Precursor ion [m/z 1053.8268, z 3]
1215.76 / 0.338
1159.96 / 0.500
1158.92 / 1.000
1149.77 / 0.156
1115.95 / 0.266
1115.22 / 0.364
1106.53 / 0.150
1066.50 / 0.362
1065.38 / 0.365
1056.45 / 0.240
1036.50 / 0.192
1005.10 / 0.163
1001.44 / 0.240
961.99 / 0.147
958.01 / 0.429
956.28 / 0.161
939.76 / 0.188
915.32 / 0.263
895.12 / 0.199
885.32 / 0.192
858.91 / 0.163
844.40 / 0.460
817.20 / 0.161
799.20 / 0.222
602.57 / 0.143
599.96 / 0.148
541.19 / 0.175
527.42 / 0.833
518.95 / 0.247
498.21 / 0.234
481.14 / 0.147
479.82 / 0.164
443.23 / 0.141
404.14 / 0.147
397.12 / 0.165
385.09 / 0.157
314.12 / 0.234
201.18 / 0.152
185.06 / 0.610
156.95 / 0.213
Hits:
  LAETTTNISVESSSGGSEENIPASQEHTQR	probable, 90%
Mods: none
Chemical formula: C127H207N39O55
Calculated mass: 3158.4600 Da
Intensity explained: 53%
Cleavages seen: 11 of 29
Source protein: Fanconi anemia group D2 protein homolog (Fancd2, Q8MYL1)
Position in protein: 27-56
Residues whose order the peaks leave open: L1-A2, T4-I8, S12-I21, S24-E26, T28-R30
Peak annotations: [(404.14, "y3"), (541.19, "y4"), (885.32, "y7"), (443.23, "y7++"), (956.28, "y8"), (527.42, "y9++"), (1001.44, "y19++"), (1065.38, "y20++"), (1115.22, "y21++"), (1158.92, "y22++"), (185.06, "b2"), (314.12, "b3"), (844.40, "b8"), (1036.50, "y9-NH3"), (1056.45, "y20-H2O++"), (397.12, "b4-H2O"), (498.21, "b5-H2O")]

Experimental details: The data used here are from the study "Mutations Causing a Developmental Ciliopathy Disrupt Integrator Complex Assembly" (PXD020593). The study covers Drosophila melanogaster and Homo sapiens. The proteins were cleaved with trypsin. Instrument used: Orbitrap Fusion. Fragment m/z values are accurate only to about 0.5.